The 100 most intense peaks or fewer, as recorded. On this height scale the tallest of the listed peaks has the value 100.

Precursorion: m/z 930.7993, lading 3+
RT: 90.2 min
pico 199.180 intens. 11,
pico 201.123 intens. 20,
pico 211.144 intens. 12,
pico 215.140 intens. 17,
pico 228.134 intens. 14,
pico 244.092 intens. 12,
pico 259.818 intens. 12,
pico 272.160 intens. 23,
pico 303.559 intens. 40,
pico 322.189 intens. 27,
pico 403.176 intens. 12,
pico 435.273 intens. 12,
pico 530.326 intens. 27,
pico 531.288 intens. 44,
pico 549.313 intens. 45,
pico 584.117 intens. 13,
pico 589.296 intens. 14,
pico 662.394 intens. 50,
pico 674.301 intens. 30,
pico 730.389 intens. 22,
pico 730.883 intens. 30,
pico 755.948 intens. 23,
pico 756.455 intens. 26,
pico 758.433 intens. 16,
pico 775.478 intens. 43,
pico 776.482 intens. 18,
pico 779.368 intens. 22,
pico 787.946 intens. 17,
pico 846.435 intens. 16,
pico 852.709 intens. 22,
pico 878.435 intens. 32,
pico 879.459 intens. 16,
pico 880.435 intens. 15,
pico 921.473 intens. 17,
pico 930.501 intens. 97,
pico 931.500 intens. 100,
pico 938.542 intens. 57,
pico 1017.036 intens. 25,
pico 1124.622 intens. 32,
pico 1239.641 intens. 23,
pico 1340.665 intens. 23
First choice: SAIFNGENFVLEETDWYLLNLFR (0.90)
Mods: none
Calculated mass: 2789.3701 Da
Precursor error: +2.1 ppm
Cleavages seen: 9 of 22
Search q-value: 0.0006
Precursor neutral mass: 2789.376 Da
Peaks accounted for: 272.160 b3 | 322.189 y2 | 435.273 y3 | 549.313 y4 | 662.394 y5 | 775.478 y6 | 776.482 y6 13C | 938.542 y7 | 1124.622 y8 | 1239.641 y9

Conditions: The biological material was derived from Bos taurus. Experimental condition: strain: German Holstein; material: kidney cortex and medulla; medium: total mixed ration, 15% crude protein. Protein digestion was performed with trypsin. Spectra from Q Exactive HF.